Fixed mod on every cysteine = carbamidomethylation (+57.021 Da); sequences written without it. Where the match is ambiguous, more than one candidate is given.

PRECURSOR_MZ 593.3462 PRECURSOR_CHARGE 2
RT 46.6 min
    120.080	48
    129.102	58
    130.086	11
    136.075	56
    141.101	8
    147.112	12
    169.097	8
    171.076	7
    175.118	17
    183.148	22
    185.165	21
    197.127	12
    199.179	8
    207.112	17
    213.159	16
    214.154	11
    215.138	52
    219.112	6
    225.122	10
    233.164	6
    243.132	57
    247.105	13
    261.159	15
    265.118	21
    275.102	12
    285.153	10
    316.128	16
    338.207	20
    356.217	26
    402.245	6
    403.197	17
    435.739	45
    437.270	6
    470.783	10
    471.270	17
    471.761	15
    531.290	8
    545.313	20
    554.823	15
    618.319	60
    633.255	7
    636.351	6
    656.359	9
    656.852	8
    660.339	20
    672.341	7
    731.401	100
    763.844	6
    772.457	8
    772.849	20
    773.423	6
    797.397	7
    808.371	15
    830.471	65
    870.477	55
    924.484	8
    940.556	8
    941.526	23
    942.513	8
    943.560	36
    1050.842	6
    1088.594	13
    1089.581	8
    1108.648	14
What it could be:
1) ELLVLSENLR (prob. 99%)
Mods: none | Elemental formula: C52H92N14O17 | Calculated mass: 1184.6765 Da | Precursor mass error: +1.1 ppm | Backbone bonds with an ion: 7 of 9 | Protein match: Signal recognition particle 14 kDa protein (CELE_F25G6.9, O16928) | Position in protein: 1088-1097 | Order not shown by the fragments: E1-L2, N8-L9
Peaks accounted for: 175.118 [y1] | 215.138 [a2] | 225.122 [b2-H2O] | 243.132 [b2] | 338.207 [b3-H2O] | 356.217 [b3] | 402.245 [y3] | 437.270 [b4-H2O] | 531.290 [y4] | 618.319 [y5] | 731.401 [y6] | 830.471 [y7] | 943.560 [y8]

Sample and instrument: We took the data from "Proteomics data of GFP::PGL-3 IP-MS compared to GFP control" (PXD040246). Source species: Caenorhabditis elegans. The digest was prepared with trypsin. The instrument in this experiment was Orbitrap Exploris 480; ions were fragmented by HCD.